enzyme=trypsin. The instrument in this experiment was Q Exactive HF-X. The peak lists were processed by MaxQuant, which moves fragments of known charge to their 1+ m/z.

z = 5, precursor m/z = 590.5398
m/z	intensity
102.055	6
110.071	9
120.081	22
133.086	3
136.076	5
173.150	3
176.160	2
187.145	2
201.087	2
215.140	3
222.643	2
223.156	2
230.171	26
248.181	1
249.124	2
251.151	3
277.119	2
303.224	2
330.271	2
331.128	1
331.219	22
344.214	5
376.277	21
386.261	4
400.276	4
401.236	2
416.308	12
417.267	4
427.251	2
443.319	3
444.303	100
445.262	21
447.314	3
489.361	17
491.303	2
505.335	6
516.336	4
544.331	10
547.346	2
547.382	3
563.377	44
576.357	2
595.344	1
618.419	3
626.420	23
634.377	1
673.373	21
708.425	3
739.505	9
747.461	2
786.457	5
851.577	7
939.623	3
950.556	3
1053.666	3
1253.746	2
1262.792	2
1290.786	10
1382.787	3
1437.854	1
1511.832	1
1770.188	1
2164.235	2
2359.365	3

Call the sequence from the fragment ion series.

Precursor record: m/z 590.5398 | charge 5+ | neutral mass 2947.663 Da.

Start at 19.018 (water plus a proton) and follow the y series from the C-terminus:
y1 376.277: +357.259 = K(+229.16)
y2 489.361: +113.084 = L/I
y3 626.420: +137.059 = H
y4 739.505: +113.085 = L/I
y6 939.623: +200.118 = a gap consistent with L/I + S, or T + V
y7 1053.666: +114.043 = N
y9 1253.746: +200.080 = a gap consistent with A + E
y10 1382.787: +129.041 = E
y11 1511.832: +129.045 = E
Step from the last y ion to MH+: 1436.84 = an unread stretch

Series: b; read from: N-terminus; start: a proton (1.007):
b1 344.214: +343.207 = N with the terminal +229.16
b2 445.262: +101.048 = T
b3 544.331: +99.069 = V
b4 673.373: +129.042 = E
b5 786.457: +113.084 = L/I
b7 1290.786: +504.329 = a gap consistent with F + K(+229.16)
b8 1437.854: +147.068 = F

What the steps support is [TMT6plex]-NTVEL[gap 504.329]FEE[gap 200.080]N[gap 200.118]LHLK[TMT6plex]; they leave the rest open. I and L are not distinguished.

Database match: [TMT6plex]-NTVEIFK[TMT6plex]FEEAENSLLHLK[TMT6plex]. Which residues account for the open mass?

FK[TMT6plex] accounts for the 504.329 gap (calc. 504.326).
AE accounts for the 200.080 gap (calc. 200.080).
SL accounts for the 200.118 gap (calc. 200.116).
Calculated mass 2947.663 Da; observed 2947.663 Da.

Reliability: 99%
Assigned peaks: 376.28 y1+, 489.36 y2+, 626.42 y3+, 739.51 y4+, 939.62 y6+, 1053.67 y7+, 1253.75 y9+, 1382.79 y10+, 1511.83 y11+, 344.21 b1+, 445.26 b2+, 544.33 b3+, 673.37 b4+, 786.46 b5+, 1290.79 b7+, 1437.85 b8+, 427.25 b2-H2O+, 417.27 a2+, 516.34 a3+, 1262.79 a7+, 331.13 int ENS, 618.42 int IFK[TMT6plex], 634.38 int K[TMT6plex]FE, 747.46 int EIFK[TMT6plex], 102.06 E immonium, 110.07 H immonium, 120.08 F immonium, 230.17 intact tag